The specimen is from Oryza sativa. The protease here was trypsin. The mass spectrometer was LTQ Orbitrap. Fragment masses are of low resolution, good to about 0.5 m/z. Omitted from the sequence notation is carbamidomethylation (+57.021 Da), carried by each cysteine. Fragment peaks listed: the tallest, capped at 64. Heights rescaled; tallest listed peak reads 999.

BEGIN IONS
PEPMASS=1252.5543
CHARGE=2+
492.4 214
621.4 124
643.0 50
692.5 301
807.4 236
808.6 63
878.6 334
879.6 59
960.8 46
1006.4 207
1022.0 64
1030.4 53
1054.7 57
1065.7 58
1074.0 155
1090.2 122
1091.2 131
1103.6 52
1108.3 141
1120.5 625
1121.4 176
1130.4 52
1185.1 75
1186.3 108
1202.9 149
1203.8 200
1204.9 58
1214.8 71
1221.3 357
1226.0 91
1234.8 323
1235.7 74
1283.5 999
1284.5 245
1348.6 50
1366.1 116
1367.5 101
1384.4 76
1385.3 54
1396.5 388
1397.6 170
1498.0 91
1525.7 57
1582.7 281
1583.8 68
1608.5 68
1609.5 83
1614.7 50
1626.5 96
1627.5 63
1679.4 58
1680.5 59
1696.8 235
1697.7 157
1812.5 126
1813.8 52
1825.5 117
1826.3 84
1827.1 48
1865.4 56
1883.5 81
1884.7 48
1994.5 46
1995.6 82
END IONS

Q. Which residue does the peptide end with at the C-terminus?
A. Arginine, i.e. R.

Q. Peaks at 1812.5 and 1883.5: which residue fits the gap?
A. It works out to 71.0, which fits alanine (A) (residue mass 71.0).

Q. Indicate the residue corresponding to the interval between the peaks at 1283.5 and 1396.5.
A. The match is leucine or isoleucine (L/I): gap 113.0, residue mass 113.1.

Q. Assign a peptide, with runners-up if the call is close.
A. EDISSFENGEIYNQADAEGFIR
Estimated confidence: 0.99
Also possible: none

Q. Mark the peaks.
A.
492.4: y4
621.4: y5
692.5: y6
807.4: y7
808.6: y7 isotope
878.6: y8
879.6: y8 isotope
1006.4: y9
1030.4: y18++
1074.0: y19++
1091.2: b10-NH3
1103.6: y10-NH3
1108.3: b10
1120.5: y10
1121.4: y10 isotope
1130.4: y20++
1221.3: b11
1283.5: y11
1284.5: y11 isotope
1367.5: b12-NH3
1384.4: b12
1385.3: b12 isotope
1396.5: y12
1397.6: y12 isotope
1525.7: y13
1582.7: y14
1583.8: y14 isotope
1608.5: b14-H2O
1609.5: b14-NH3
1626.5: b14
1627.5: b14 isotope
1696.8: y15
1812.5: b16
1825.5: y16
1826.3: y16 isotope
1883.5: b17
1884.7: b17 isotope
1995.6: b18-NH3

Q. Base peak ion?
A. The m/z 1283.5 peak is y11, meaning the last 11 residues (YNQADAEGFIR), charge 1+.

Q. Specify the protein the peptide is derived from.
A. argininosuccinate synthase (LOC_Os12g13320, Q2QVC1), residues 444 to 465.

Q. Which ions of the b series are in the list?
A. b10, b11, b12, b14, b16 and b17.